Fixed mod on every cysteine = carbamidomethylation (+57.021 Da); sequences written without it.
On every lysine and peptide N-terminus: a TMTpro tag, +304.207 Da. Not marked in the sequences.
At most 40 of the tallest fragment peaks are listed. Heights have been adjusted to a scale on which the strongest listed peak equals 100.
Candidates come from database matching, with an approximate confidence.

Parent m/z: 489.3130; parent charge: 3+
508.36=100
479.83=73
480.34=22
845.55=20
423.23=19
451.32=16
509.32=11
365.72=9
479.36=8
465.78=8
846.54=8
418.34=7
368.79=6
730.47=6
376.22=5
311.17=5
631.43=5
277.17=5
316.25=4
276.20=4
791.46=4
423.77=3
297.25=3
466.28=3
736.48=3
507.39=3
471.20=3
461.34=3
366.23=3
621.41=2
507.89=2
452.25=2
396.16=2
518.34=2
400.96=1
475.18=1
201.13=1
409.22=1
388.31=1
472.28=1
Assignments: 365.72 is b4^2+, 368.79 is y4^2+, 418.34 is y5^2+, 423.23 is b5^2+, 451.32 is y1, 452.25 is y1 13C, 465.78 is y6-18^2+, 479.83 is b6^2+, 508.36 is y2, 509.32 is y2 13C, 518.34 is b2, 621.41 is y3, 631.43 is b3, 730.47 is b4, 736.48 is y4, 845.55 is b5, 846.54 is b5 13C
Sequences that fit:
* NVLVDIGK (prob. 99%)
Modifications: only the fixed ones
Share of listed intensity explained: 77%
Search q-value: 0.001
Taxon: Streptomyces formicae
Measured neutral mass: 1464.917 Da
Stretches of unproven order: N1-V2

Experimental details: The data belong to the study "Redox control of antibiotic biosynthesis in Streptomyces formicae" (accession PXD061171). The sample was taken from Streptomyces formicae. The sample: material: whole-cell biomass; medium: SFM agar; time: 5 days growth. Proteins were cut into peptides with trypsin. Measured on Orbitrap Eclipse (CID). The fragment scans are low resolution (about ±0.5 m/z).